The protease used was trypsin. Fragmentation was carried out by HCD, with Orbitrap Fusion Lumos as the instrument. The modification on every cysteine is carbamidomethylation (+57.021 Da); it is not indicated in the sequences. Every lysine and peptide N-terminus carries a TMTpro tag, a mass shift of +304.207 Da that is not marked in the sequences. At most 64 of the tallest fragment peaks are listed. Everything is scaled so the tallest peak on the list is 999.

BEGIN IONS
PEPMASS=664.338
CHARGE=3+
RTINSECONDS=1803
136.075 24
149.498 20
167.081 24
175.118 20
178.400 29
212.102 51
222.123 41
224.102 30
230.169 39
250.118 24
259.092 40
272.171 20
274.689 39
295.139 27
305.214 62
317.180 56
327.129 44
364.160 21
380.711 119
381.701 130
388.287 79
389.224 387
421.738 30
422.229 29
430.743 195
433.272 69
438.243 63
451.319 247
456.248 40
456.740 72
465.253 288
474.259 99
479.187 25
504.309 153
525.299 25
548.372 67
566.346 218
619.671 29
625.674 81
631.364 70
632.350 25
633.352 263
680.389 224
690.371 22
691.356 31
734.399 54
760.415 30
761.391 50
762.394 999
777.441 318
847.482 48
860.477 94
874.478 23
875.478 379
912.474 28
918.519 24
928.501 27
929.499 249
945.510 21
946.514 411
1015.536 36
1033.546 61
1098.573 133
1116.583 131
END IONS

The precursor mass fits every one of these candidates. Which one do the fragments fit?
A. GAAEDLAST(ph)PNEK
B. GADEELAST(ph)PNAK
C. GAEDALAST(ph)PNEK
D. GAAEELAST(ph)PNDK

D (GAAEELAST(ph)PNDK). Ion types: b and y; matched: 4 for A, 2 for B, 2 for C and 12 for D.

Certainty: secure
Peak assignments: 212.10 (PN internal); 259.09 (EE internal); 305.21 (intact tag); 327.13 (PND internal); 380.71 (y4-NH3^2); 389.22 (y4^2); 430.74 (y5-H3PO4^2); 433.27 (b2); 451.32 (y1); 474.26 (y6-H3PO4^2); 504.31 (b3); 566.35 (y2); 633.35 (b4); 680.39 (y3); 734.40 (a5); 760.42 (y4-NH3); 762.39 (b5); 777.44 (y4); 847.48 (a6); 860.48 (y5-H3PO4); 875.48 (b6); 918.52 (a7); 928.50 (b7-H2O); 946.51 (b7); 1015.54 (b8-H2O); 1033.55 (b8); 1116.58 (b9-H3PO4)